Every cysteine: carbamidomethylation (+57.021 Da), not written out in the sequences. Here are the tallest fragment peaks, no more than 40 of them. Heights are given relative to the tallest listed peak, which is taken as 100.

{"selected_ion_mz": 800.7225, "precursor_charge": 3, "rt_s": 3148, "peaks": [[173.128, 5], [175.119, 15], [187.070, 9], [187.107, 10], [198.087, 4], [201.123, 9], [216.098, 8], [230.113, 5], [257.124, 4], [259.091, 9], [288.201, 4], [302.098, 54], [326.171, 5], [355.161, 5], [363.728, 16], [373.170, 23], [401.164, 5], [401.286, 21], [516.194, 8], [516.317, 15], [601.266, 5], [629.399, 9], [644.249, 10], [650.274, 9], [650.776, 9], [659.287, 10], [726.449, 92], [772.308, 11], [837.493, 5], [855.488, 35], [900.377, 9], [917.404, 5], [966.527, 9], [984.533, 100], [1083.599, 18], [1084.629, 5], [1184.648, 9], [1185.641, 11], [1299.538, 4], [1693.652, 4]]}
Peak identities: 175.12 [y1], 288.20 [y2], 401.29 [y3], 516.32 [y4], 629.40 [y5], 726.45 [y6], 363.73 [y6 2+], 855.49 [y7], 984.53 [y8], 1083.60 [y9], 1184.65 [y10], 187.07 [b2], 302.10 [b3], 401.16 [b4], 516.19 [b5], 644.25 [b6], 772.31 [b7], 900.38 [b8], 837.49 [y7-H2O], 966.53 [y8-H2O], 1299.54 [b12-H2O], 373.17 [a4], 173.13 [int(TV-CO)], 198.09 [int(TN-H2O)], 201.12 [int(TV)], 216.10 [int(TN)], 230.11 [int(QT)], 257.12 [int(QQ)], 259.09 [int(EE)], 326.17 [int(PLD)]
Sequences that fit: {"ADDVDQQQTTNTVEEPLDLIR": "99%"}
PTMs: none
Calculated mass: 2399.1452 Da
Precursor error: +0.2 ppm
Matched intensity: 88%
Protein's organism: Homo sapiens
Observed mass: 2399.146 Da
Order not fixed by the main ion series: A1-D2, T9-N11

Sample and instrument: The sample was taken from Homo sapiens. The digestion used trypsin. The method of fragmentation was HCD.